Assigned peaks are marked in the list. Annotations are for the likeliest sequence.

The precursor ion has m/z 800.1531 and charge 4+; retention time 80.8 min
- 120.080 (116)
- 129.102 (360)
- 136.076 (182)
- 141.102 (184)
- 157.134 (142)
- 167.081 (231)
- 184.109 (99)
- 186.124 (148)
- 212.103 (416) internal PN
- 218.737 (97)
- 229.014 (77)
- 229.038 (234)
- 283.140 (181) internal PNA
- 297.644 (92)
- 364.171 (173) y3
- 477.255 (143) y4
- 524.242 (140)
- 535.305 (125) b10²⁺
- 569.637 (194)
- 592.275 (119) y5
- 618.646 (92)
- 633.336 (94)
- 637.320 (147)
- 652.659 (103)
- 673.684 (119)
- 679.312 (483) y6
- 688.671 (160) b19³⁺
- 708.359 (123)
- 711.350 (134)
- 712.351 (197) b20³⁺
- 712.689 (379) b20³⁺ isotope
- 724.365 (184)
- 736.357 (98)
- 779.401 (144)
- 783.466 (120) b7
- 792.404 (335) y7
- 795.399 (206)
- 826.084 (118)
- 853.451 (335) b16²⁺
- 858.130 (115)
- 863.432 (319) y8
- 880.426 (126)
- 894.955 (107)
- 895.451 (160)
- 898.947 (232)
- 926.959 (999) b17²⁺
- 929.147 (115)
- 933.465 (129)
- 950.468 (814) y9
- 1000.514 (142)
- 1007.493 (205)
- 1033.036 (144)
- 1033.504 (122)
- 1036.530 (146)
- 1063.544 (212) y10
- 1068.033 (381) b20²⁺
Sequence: KK(+57.02)VADALTNAVAHVDDM(+15.99)PNALSALSDLHAH
Conf.: outside chance, 15%
Next best: KKVAD(+57.02)ALTNAVAHVDDM(+15.99)PNALSALSDLHAH [outside chance, 10%]; K(+57.02)KVADALTNAVAHVDDM(+15.99)PNALSALSDLHAH [outside chance, 5%]; (+57.02)-KKVADALTNAVAHVDDM(+15.99)PNALSALSDLHAH [outside chance, 5%]
These differ only in where the modification sits.
Neutral mass: 3196.583 Da

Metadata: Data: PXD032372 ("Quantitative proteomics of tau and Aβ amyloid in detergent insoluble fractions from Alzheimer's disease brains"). The specimen is from Homo sapiens. Sample conditions: material: frontal cortex; clinical group: Alzheimer's disease. The protease here was Lys-N. The instrument in this experiment was Orbitrap Eclipse; ions were fragmented by HCD.